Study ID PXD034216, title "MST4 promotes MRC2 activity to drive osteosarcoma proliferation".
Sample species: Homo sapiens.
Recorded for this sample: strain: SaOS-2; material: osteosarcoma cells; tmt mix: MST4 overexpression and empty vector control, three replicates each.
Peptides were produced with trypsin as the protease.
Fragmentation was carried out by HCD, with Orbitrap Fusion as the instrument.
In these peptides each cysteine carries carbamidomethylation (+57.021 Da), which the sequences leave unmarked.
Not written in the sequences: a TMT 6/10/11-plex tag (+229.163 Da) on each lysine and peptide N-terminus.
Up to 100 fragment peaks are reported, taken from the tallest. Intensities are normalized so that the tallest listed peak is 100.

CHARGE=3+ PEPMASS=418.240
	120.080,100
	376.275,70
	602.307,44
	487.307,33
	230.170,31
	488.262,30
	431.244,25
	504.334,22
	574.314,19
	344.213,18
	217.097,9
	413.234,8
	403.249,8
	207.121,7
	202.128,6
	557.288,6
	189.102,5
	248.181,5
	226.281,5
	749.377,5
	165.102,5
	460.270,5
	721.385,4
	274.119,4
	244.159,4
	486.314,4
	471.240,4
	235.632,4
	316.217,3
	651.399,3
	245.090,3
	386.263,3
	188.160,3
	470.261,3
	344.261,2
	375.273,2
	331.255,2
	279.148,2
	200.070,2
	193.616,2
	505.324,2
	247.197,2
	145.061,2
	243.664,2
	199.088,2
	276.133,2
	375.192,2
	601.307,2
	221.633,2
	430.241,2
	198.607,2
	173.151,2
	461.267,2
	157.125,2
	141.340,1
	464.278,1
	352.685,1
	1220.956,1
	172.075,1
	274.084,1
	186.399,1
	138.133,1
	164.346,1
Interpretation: NSGNFQK, probability 0.99
Source protein: ATP-dependent DNA helicase Q1 (RECQL, P46063); Location: 619-625; Protein's organism: Homo sapiens
Fragment assignments: 120.080 immonium F, 145.061 int SG, 230.170 intact tag, 244.159 y2-NH3^2+, 276.133 int FQ, 316.217 a1, 344.213 b1, 376.275 y1, 403.249 a2, 413.234 b2-H2O, 431.244 b2, 460.270 a3, 470.261 b3-H2O, 471.240 b3-NH3, 487.307 y2-NH3, 488.262 b3, 504.334 y2, 574.314 a4, 602.307 b4, 651.399 y3, 721.385 a5, 749.377 b5